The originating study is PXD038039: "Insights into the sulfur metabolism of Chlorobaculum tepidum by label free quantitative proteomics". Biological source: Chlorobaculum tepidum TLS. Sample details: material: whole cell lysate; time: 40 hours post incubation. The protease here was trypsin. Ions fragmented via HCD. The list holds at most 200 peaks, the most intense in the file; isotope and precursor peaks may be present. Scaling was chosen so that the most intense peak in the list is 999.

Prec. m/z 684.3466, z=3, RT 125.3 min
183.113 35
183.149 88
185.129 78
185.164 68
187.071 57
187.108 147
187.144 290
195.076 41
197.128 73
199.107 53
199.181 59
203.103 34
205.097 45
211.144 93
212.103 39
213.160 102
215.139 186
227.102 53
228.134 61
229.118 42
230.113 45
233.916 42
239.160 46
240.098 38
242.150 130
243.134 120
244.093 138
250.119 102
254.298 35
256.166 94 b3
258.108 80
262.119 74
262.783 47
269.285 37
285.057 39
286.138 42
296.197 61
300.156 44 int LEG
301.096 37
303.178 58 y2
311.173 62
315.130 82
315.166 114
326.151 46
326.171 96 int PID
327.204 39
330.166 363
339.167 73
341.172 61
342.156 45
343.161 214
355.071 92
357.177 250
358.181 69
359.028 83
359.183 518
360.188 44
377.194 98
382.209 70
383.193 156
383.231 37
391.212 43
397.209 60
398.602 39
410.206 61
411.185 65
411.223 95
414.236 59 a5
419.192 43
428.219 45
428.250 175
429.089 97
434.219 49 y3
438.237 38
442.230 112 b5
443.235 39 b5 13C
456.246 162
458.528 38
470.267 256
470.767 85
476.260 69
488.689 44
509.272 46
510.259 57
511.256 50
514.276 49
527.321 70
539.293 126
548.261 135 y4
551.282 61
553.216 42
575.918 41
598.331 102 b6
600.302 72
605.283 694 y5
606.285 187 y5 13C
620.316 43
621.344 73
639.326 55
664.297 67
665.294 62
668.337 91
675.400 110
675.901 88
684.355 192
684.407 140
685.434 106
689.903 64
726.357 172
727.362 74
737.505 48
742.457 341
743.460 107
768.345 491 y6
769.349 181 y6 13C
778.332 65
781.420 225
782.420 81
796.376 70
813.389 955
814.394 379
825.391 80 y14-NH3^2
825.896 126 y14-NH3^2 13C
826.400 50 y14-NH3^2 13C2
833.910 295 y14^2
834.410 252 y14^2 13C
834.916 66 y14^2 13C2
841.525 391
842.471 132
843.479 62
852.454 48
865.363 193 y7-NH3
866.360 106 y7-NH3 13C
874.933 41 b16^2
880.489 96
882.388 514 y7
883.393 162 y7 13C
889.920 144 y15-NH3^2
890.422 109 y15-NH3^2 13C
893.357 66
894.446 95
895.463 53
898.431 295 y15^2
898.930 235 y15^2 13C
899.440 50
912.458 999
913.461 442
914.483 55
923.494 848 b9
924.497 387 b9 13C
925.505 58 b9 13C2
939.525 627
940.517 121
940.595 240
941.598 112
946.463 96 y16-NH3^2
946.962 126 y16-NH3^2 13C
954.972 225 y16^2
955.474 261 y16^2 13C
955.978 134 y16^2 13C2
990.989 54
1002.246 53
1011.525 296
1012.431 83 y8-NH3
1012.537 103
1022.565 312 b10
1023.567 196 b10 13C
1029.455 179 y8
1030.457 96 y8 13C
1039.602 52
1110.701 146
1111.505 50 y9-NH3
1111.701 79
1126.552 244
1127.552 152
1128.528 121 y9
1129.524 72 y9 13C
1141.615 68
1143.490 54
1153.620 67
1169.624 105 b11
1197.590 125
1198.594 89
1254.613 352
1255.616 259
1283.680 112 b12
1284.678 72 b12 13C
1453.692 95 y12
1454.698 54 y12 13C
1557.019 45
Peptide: AALEGRPIDVFNYGNMQR
Estimated confidence: 90%
Mass error: +6.1 ppm
Intensity explained: 34%
Bonds covered: 13 of 17
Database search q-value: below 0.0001
Neutral mass: 2050.018 Da
Stretches of unproven order: P7-D9, Q17-R18